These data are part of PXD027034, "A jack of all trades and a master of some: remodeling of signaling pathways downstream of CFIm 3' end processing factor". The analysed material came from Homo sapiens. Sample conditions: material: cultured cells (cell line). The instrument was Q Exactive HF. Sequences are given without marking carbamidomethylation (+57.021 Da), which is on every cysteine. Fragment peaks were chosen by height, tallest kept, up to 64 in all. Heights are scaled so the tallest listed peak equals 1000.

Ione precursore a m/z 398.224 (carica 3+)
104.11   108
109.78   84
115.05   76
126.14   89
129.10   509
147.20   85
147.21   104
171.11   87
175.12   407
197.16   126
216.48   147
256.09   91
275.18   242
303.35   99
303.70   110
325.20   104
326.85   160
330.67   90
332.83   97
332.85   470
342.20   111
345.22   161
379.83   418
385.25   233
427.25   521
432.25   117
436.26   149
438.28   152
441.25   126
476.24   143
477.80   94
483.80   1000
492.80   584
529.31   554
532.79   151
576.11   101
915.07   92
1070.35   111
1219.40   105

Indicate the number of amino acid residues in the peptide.
10 amino acid residues.

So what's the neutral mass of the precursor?
Taking the proton mass 1.00728 off the m/z and then multiplying by 3 gives 1191.650 Da.

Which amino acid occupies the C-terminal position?
Arginine (R)

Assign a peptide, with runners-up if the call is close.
{"KLVRS[Phospho]PSGLR": 0.99}

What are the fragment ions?
175.12 = y1+, 345.22 = y3+, 427.25 = y8-H3PO4++, 432.25 = y4+, 476.24 = y8++, 483.80 = y9-H3PO4++, 529.31 = y5+, 532.79 = y9++

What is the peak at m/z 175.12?
The identity of the m/z 175.12 peak is y1+: the last residue (R), charge 1+.

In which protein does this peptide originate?
Zinc finger FYVE domain-containing protein 21 (ZFYVE21, Q9BQ24), residues 13 to 22.

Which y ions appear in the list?
y1, y3, y4, y5, y8 and y9.